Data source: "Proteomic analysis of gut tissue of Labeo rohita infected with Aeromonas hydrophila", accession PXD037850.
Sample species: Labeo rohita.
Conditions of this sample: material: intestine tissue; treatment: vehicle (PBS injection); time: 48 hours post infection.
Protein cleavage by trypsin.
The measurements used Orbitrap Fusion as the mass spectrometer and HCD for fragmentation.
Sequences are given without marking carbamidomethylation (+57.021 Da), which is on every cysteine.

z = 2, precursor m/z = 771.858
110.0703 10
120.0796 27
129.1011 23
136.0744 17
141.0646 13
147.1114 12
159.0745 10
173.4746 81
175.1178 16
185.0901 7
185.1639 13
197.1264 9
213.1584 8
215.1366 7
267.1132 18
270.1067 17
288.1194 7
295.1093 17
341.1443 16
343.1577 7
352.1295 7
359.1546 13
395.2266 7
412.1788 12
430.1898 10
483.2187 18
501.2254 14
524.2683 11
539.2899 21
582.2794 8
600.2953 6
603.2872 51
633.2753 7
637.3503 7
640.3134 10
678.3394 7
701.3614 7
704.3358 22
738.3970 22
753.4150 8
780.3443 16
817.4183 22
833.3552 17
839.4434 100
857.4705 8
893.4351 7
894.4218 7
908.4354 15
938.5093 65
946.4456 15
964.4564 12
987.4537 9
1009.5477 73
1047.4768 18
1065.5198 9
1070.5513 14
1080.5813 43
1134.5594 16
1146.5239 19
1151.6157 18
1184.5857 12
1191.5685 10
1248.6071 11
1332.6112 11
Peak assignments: y1 (175.1178), y5 (603.2872), y6 (704.3358), y7 (817.4183), y10 (1134.5594), y11 (1191.5685), y12 (1248.6071), b2 (295.1093), b3 (352.1295), y5-CH4SO (539.2899), y7-CH4SO (753.4150), y10-CH4SO (1070.5513), a2 (267.1132), Imm-F (120.0796), Imm-Y (136.0744)
Possible peptides:
#1 M(ox)FGGPGYLTPPM(ox)SR (99%)
Modified residues: oxidation on M1 and oxidation on M12; Elemental formula: C68H103N17O20S2; Share of listed intensity explained: 24%; Precursor neutral mass: 1541.701 Da